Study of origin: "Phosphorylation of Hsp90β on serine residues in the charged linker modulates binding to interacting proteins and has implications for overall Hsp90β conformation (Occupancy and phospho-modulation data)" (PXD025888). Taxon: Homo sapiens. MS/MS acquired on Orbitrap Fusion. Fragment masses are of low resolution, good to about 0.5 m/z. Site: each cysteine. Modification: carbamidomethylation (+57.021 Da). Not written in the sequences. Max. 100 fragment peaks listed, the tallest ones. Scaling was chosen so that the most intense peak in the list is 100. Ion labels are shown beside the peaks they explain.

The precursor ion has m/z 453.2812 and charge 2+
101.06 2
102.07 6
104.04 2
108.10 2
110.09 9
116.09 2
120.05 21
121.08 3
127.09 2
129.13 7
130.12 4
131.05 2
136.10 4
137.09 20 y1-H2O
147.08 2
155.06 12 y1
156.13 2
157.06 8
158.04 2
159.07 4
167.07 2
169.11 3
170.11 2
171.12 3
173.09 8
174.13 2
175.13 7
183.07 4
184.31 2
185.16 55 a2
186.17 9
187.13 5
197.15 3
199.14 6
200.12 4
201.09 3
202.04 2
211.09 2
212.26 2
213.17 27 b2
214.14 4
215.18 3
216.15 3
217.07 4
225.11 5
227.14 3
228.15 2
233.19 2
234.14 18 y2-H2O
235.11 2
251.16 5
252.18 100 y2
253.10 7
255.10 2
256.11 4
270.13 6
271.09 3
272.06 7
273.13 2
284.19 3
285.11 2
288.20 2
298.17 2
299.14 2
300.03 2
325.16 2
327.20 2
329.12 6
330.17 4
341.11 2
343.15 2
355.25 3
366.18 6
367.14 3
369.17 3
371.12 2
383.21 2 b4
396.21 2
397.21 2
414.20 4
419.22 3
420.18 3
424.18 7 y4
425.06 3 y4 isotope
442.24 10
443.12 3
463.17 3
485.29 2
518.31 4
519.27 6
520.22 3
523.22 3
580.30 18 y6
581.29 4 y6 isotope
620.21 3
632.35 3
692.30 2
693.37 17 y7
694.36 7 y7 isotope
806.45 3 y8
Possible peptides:
1. VLLGVGDPK[+8.0142] | 99%
Chemical formula: C35[13C]6H72N8[15N]2O12; Calculated monoisotopic mass: 904.5473 Da; Mass error: +0.6 ppm; Cleavages seen: 7 of 8; Protein match: Nucleolar protein 56 (NOP56, O00567); Residues: 91-99; Protein's organism: Homo sapiens; Precursor neutral mass: 904.548 Da